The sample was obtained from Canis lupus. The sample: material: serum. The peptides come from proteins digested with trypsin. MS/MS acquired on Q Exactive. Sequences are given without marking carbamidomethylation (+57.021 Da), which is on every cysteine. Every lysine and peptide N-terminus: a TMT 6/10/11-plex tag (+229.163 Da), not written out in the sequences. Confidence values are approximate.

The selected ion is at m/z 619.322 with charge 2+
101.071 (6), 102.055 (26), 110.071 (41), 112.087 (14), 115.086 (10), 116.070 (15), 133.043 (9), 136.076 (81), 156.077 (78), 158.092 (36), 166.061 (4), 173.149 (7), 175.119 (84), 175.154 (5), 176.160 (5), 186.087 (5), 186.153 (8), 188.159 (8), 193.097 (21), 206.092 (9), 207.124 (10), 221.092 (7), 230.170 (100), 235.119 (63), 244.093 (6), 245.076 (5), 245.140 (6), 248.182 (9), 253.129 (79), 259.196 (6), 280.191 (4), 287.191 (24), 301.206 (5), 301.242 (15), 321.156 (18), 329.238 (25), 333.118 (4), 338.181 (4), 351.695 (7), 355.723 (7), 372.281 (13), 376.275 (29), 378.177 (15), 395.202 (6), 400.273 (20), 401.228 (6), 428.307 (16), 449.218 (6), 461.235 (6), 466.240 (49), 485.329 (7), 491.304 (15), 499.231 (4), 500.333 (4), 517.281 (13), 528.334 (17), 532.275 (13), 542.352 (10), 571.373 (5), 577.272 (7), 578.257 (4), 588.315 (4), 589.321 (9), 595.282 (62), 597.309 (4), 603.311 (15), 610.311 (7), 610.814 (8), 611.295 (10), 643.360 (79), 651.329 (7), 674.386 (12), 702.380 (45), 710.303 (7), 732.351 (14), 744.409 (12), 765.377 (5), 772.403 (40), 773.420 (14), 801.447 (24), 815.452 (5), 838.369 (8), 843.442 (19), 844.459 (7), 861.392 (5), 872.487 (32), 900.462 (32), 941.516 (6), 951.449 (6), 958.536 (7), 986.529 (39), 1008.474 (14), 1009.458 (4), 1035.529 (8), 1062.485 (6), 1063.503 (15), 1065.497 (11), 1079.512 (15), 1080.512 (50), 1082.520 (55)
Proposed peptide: GLQDEAGYR - secure, 99%
Modifications: only the fixed ones
Chemical formula: C50[13C]4H85N14[15N]O18
Monoisotopic mass: 1236.6302 Da
Explained intensity: 44%
Measured neutral mass: 1236.629 Da
Explained peaks: 175.119 y1, 338.181 y2, 395.202 y3, 466.240 y4, 595.282 y5, 710.303 y6, 838.369 y7, 951.449 y8, 287.191 b1, 400.273 b2, 528.334 b3, 643.360 b4, 772.403 b5, 843.442 b6, 900.462 b7, 158.092 y1-NH3, 321.156 y2-NH3, 378.177 y3-NH3, 449.218 y4-NH3, 577.272 y5-H2O, 578.257 y5-NH3, 259.196 a1, 372.281 a2, 744.409 a5, 610.311 p-H2O 2+, 610.814 p-NH3 2+, 101.071 Imm-Q, 102.055 Imm-E, 112.087 Imm-R-NH3, 136.076 Imm-Y, 230.170 tag ion